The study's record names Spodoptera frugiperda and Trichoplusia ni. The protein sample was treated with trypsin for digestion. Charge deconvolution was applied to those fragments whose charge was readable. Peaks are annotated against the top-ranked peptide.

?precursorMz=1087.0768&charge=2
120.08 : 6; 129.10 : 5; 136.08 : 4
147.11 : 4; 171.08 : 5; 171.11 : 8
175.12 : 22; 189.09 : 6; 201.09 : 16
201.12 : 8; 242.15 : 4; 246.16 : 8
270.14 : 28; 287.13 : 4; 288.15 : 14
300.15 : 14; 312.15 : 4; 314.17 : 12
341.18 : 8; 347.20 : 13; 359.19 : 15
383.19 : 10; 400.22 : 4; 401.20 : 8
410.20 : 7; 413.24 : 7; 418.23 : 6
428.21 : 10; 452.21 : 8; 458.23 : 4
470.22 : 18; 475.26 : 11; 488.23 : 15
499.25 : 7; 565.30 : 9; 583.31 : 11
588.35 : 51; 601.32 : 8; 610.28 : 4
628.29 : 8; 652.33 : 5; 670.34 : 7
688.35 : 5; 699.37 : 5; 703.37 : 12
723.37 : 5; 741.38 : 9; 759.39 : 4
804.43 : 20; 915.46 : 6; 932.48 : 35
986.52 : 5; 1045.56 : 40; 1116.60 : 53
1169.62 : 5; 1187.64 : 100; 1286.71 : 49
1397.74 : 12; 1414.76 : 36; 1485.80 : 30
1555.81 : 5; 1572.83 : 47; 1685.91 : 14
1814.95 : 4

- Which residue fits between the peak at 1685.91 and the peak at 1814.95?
  Observed 129.04, residue mass 129.04, matched to glutamate (E).

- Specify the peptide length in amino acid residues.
  The peptide has 21 residues.

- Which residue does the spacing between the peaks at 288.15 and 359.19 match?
  A difference of 71.04 is observed; it matches alanine (A), residue mass 71.04.

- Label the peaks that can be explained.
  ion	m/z
y11+	1187.64
y10+	1116.60
y5+	588.35
y12+	1286.71
y15+	1572.83
y9+	1045.56
y13+	1414.76
y8+	932.48
y14+	1485.80
b3-H2O+	270.14
y1+	175.12
b5-H2O+	470.22
int AE	201.09
b4+	359.19
b5+	488.23
int VAE	300.15
y16+	1685.91
b3+	288.15
y3+	347.20
y13-NH3+	1397.74
int AEL	314.17
y6+	703.37
b6-H2O+	583.31
y4+	475.26
b8-H2O+	741.38
b4-H2O+	341.18
b6+	601.32
int VA	171.11
int TV	201.12
int TVAE	401.20
y2+	246.16
int VAEL	413.24
b7-H2O+	670.34
y8-NH3+	915.46
b2+	189.09
y11-H2O+	1169.62
y13-NH3++	699.37
b7+	688.35
b2-H2O+	171.08
b10+	986.52
y15-NH3+	1555.81
y17+	1814.95
int SAQ	287.13
b8+	759.39
int LQ	242.15
int LSAQ	400.22

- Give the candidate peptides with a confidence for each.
  * STVAELSAQVAALQTDLQTAR | 99%

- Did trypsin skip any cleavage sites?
  There are none.